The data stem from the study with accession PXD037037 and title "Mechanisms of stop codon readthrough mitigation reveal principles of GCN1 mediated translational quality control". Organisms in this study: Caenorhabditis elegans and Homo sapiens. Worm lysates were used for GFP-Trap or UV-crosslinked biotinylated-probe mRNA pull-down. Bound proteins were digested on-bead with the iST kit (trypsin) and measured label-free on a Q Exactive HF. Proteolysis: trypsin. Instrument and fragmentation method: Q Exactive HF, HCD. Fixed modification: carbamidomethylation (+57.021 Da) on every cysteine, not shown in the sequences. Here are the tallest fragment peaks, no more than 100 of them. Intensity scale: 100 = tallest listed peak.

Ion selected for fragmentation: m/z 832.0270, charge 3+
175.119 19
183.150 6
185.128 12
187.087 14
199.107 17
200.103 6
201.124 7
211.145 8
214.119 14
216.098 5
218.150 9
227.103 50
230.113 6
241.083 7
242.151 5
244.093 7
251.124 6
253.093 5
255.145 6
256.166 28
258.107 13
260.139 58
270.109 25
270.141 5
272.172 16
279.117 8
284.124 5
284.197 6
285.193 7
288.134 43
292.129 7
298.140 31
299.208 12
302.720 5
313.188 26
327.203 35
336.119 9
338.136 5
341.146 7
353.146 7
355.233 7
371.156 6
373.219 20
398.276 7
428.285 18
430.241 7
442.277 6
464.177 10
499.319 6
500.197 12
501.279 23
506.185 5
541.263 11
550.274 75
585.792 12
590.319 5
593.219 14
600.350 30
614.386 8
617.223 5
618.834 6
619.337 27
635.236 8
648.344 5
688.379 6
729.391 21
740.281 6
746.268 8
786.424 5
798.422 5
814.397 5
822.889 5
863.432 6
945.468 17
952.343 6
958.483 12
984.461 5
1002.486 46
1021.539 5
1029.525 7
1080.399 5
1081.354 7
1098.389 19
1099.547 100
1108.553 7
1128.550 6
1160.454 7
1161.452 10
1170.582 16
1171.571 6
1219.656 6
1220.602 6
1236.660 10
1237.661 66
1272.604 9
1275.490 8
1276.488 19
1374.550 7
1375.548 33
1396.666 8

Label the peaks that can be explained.
y1 +R = 175.119; y2 +P = 272.172; y3 +T = 373.219; y4 +Q = 501.279; y5 +V = 600.350; y6 +E = 729.391; y8 +DT = 945.468; y9 +G = 1002.486; y10 +P = 1099.547; y10(2+) = 550.274; y11 +A = 1170.582; y11(2+) = 585.792; y13 +PE = 1396.666; b3 +DGY = 336.119; b4 +Q = 464.177; b5 +E = 593.219; y2-NH3 = 255.145; y10-H2O(2+) = 541.263; b8-NH3 = 952.343; b9-H2O = 1080.399; internal PGD = 270.109; internal PEA = 298.140; internal NEP = 341.146; internal PGDT = 371.156; internal PGDTE = 500.197; internal EFDN = 506.185

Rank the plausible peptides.
DGYQEFDNEPEAPGDTEVQTPR - very strong, 99%